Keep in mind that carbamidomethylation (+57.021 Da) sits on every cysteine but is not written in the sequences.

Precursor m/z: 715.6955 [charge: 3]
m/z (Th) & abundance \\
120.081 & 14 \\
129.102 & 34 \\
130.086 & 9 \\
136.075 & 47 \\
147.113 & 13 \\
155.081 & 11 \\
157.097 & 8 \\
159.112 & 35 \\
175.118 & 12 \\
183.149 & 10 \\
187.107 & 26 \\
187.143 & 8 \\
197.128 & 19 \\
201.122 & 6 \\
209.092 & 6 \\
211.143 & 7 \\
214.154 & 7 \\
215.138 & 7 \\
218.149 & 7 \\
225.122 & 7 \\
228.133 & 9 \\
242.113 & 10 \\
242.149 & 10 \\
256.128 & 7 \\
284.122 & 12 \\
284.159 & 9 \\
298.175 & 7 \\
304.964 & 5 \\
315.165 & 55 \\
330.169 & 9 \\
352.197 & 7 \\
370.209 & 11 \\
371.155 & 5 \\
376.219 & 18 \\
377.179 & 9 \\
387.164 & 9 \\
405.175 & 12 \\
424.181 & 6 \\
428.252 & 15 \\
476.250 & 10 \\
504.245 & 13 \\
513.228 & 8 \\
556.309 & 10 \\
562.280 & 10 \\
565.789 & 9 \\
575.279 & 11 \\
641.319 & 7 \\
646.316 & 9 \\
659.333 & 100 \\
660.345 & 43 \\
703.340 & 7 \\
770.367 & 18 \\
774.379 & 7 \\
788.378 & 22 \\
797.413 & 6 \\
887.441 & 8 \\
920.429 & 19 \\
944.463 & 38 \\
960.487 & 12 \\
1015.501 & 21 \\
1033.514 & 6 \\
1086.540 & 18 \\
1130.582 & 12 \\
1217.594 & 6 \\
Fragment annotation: 147.113 [y1+] | 218.149 [y2+] | 376.219 [y4+] | 562.280 [y6+] | 659.333 [y7+] | 330.169 [y7++] | 788.378 [y8+] | 887.441 [y9+] | 944.463 [y10+] | 1015.501 [y11+] | 1086.540 [y12+] | 187.107 [b2+] | 315.165 [b3+] | 428.252 [b4+] | 556.309 [b5+] | 797.413 [b8+] | 960.487 [b9+] | 1130.582 [b11+] | 129.102 [y1-H2O+] | 130.086 [y1-NH3+] | 201.122 [y2-NH3+] | 641.319 [y7-H2O+] | 770.367 [y8-H2O+] | 159.112 [a2+] | 155.081 [int PG] | 157.097 [int GV] | 214.154 [int QL-CO] | 228.133 [int VQ] | 242.113 [int PGS] | 242.149 [int QL] | 284.122 [int EPG] | 370.209 [int QLQ] | 371.155 [int PGES] | 405.175 [int PGSY] | 504.245 [int PGSYV] | 513.228 [int PGESAA] | 575.279 [int PGSYVA] | 136.075 [imm. Y]
Suggested sequence: SVQLQPGSYVAAGVEPGESAAK (99%)
Calculated mass: 2144.0750 Da
Share of listed intensity explained: 72%
Measured neutral mass: 2144.065 Da
Order taken from the database: S1-V2, P6-S8, G17-E18, S19-A20

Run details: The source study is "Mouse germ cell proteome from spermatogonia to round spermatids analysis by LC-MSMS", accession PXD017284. The sample was taken from Mus musculus. Lysis in urea/thiourea/SDS buffer, DTT reduction, IAM alkylation, trypsin digestion; high-pH reversed-phase fractionation into five fractions; Ultimate 3000 nanoLC with Q Exactive HF data-dependent MS/MS. The peptides result from digestion with trypsin. Instrument = Q Exactive HF; fragmentation = HCD.